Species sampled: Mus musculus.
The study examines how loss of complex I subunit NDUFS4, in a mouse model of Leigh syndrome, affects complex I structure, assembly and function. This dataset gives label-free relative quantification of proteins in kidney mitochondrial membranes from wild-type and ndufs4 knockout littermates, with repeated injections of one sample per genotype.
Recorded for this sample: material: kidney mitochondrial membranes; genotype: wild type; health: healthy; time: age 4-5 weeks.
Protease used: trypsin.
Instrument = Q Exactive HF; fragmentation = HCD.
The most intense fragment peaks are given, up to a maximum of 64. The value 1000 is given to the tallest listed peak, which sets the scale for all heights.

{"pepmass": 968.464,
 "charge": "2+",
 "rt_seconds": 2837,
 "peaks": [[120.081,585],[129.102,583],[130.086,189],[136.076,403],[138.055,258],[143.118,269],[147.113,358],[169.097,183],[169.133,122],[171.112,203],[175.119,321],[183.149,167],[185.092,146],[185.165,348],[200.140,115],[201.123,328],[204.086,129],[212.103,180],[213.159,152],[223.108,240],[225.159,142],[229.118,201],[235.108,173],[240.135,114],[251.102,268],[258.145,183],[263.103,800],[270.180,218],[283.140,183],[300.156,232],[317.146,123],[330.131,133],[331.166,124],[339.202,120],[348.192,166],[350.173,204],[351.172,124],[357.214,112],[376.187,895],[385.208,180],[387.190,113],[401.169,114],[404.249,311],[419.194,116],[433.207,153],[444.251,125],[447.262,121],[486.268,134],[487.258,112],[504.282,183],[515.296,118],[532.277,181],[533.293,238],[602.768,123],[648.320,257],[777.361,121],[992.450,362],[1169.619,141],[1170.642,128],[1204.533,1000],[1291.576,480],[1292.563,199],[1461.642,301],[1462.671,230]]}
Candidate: FDIVGLSPDSQEDESGIK [confident, 99%]
Bond coverage: 11 of 17
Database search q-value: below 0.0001
Organism: Mus musculus
Neutral mass: 1934.913 Da
Order taken from the database: F1-D2, V4-G5, P8-D9, S10-Q11, S15-I17
Labelled peaks:
120.081,Imm-F
129.102,y1-H2O
130.086,y1-NH3
143.118,int(GL-CO)
147.113,y1
171.112,int(GL)
185.092,int(SP)
185.165,int(IV-CO)
201.123,int(LS)
213.159,int(IV)
229.118,int(DI)
235.108,a2
240.135,int(GLS-H2O)
258.145,int(GLS)
263.103,b2
270.180,int(IVG)
348.192,a3
357.214,int(VGLS)
376.187,b3
385.208,int(DIVG)
387.190,int(ESGI)
404.249,y4
504.282,a5
532.277,b5
533.293,y5
602.768,y11++
648.320,y6
777.361,y7
992.450,y9
1204.533,y11
1291.576,y12